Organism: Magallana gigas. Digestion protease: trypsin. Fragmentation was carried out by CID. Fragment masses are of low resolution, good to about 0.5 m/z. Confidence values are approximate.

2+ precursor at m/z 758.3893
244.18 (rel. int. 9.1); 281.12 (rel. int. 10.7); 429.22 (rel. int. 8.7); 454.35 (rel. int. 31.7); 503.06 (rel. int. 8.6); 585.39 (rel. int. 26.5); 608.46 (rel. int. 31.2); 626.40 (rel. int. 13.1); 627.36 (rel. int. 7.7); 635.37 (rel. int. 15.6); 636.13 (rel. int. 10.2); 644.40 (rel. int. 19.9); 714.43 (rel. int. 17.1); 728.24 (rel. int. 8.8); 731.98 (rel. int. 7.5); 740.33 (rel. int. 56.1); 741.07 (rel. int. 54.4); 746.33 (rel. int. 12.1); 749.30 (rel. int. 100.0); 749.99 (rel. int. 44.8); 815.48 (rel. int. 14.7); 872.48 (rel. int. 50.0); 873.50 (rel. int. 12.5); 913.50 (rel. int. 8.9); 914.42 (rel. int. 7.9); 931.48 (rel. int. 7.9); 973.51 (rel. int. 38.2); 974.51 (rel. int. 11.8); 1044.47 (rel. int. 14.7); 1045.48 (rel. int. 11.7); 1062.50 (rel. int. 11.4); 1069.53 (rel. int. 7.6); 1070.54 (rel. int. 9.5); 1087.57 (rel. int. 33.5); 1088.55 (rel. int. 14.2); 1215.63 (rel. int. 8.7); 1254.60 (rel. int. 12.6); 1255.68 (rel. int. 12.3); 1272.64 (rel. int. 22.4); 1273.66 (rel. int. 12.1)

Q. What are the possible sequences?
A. LDSLNTGTEMPLPK (prob. 99%)

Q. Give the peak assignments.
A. y2 at 244.18, y4 at 454.35, y5 at 585.39, y6 at 714.43, y7 at 815.48, y8 at 872.48, y9 at 973.51, y10 at 1087.57, b4 at 429.22, b6 at 644.40, b9 at 931.48, b10 at 1062.50, b12 at 1272.64, y10-H2O at 1069.53, y10-NH3 at 1070.54, y12-H2O^2 at 635.37, b6-H2O at 626.40, b9-H2O at 913.50, b10-H2O at 1044.47, b12-H2O at 1254.60, precursor-H2O^2 at 749.30, y8 isotope at 873.50, y9 isotope at 974.51, y10 isotope at 1088.55, b12-H2O isotope at 1255.68, b12 isotope at 1273.66

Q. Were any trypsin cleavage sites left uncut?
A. Count: 0.

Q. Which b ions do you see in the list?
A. b4, b6, b9, b10 and b12.